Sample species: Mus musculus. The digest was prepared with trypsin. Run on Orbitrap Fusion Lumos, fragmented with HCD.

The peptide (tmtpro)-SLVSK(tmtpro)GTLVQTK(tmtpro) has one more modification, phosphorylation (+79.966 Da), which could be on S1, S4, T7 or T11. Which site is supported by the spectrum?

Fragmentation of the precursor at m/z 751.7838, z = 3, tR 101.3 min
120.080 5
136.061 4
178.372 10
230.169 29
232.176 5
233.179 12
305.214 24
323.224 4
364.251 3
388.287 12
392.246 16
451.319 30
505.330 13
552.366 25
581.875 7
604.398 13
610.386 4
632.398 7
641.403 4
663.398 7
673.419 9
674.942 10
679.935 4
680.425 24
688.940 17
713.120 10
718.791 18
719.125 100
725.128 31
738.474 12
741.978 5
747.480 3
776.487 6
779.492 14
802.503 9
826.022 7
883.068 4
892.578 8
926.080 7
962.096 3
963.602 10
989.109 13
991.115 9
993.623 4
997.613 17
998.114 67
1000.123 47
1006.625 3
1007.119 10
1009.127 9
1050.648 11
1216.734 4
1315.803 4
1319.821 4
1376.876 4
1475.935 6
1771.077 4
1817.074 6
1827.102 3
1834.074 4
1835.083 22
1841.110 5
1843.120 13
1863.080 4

Result: site S4, (tmtpro)-SLVS(ph)K(tmtpro)GTLVQTK(tmtpro). b1+ at 392.246, b2+ at 505.330 and b3+ at 604.398: consistent with S4, not with S1. Putting the modification on S4 matches y8++ at 741.978, y6+ at 993.623 and y7+ at 1050.648; putting it on T7 does not. y2+ at 552.366, y3+ at 680.425 and y4+ at 779.492 will fit S4 but will not fit T11.

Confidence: 99%
Fragment annotation:
* 451.319 = y1+
* 552.366 = y2+
* 680.425 = y3+
* 779.492 = y4+
* 892.578 = y5+
* 993.623 = y6+
* 1050.648 = y7+
* 741.978 = y8++
* 392.246 = b1+
* 505.330 = b2+
* 604.398 = b3+
* 663.398 = y3-NH3+
* 776.487 = y9-H3PO4++
* 826.022 = y10-H3PO4++
* 673.419 = b4-H3PO4+
* 581.875 = b6-H3PO4++
* 632.398 = b7-H3PO4++
* 1376.876 = b8-H3PO4+
* 688.940 = b8-H3PO4++
* 1475.935 = b9-H3PO4+
* 738.474 = b9-H3PO4++
* 802.503 = b10-H3PO4++
* 364.251 = a1+
* 719.125 = parent-H3PO4+++
* 305.214 = cleaved tag